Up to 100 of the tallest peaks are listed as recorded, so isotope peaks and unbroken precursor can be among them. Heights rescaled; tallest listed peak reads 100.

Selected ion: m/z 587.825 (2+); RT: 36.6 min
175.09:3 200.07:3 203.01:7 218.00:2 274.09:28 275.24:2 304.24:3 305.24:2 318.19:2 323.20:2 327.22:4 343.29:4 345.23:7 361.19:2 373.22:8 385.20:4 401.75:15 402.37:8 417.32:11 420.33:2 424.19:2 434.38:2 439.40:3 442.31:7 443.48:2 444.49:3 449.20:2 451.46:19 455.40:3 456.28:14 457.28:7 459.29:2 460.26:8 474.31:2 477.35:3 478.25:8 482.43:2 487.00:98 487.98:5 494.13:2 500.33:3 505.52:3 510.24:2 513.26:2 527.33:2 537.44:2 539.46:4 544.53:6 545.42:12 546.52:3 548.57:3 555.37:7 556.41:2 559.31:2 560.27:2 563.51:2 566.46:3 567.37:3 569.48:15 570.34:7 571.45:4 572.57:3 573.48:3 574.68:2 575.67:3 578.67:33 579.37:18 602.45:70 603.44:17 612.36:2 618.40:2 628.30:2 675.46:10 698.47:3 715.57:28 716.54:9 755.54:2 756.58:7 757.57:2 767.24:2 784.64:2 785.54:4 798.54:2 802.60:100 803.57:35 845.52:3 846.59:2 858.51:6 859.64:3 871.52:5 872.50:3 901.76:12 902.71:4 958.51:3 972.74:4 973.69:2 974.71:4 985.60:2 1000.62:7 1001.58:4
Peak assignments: y2+ = 304.24; y3+ = 417.32; y4+ = 545.42; y5+ = 602.45; y6+ = 715.57; y7+ = 802.60; y7++ = 401.75; y8+ = 901.76; y8++ = 451.46; y9++ = 487.00; b3+ = 274.09; b4+ = 373.22; b5+ = 460.26; b6+ = 573.48; b9+ = 871.52; b10+ = 1000.62; y6-NH3+ = 698.47; y7-NH3+ = 785.54; b5-H2O+ = 442.31; b6-H2O+ = 555.37; b7-H2O+ = 612.36; a4+ = 345.23; parent-H2O++ = 578.67; b5-H2O+ isotope = 443.48; y4+ isotope = 546.52; b6-H2O+ isotope = 556.41; y5+ isotope = 603.44; y6+ isotope = 716.54; y7+ isotope = 803.57; b9+ isotope = 872.50; y8+ isotope = 902.71; b10+ isotope = 1001.58
Peptide call: SDAVSIGKLER [99%]
Elemental formula: C49H87N15O18 | Explained intensity: 69% | Bond coverage: 9 of 10 | Protein's organism: Clostridioides difficile

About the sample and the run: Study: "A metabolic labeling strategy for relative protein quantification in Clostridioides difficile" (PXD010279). The sample was obtained from Clostridioides difficile 630. Experimental condition: strain: 630Δerm; material: cells; extract: cytosolic protein fraction; medium: brain heart infusion (BHI) complex medium; time: late exponential phase; internal standard: 15N-labelled cells grown on 15N-CDCM. The protease used was trypsin. The instrument in this experiment was LTQ Orbitrap Velos; ions were fragmented by CID. Low-resolution MS/MS; allow 0.5 m/z on fragment masses.